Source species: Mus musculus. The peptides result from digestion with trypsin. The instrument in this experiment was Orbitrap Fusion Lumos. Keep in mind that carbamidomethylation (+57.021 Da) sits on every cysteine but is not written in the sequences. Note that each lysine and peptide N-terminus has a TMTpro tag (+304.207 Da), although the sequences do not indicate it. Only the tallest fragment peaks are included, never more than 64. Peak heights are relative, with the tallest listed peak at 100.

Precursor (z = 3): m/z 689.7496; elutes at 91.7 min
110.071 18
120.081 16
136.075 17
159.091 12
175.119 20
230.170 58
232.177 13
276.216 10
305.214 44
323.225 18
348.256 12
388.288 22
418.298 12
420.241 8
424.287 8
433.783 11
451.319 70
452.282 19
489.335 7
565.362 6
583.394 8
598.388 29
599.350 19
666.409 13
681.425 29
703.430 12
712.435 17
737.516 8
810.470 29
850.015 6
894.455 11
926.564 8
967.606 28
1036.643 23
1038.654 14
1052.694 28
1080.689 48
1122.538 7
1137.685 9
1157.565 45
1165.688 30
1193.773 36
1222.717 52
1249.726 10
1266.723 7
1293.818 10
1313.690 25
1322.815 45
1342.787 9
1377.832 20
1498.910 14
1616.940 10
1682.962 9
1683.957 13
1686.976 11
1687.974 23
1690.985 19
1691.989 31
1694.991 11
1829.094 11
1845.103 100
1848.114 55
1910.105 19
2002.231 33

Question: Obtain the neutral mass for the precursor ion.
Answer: 2066.227 Da, where the mass equals 3 times (m/z − 1.00728).

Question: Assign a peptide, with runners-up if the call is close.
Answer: KETLLEM(ox)FK (near certain)

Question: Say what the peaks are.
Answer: y1 451.319, y2 598.388, b1 737.516, b2 2+ 433.783, b3 967.606, b4 1080.689, b5 1193.773, b6 1322.815, y3-CH4SO 681.425, y4-CH4SO 810.470, y7-CH4SO 1137.685, y8-CH4SO 1266.723, y8-NH3 1313.690, a4 1052.694, imm. F 120.081, intact tag 305.214

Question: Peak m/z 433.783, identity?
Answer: m/z 433.783 = b2 2+; the first 2 residues (KE), charge 2+.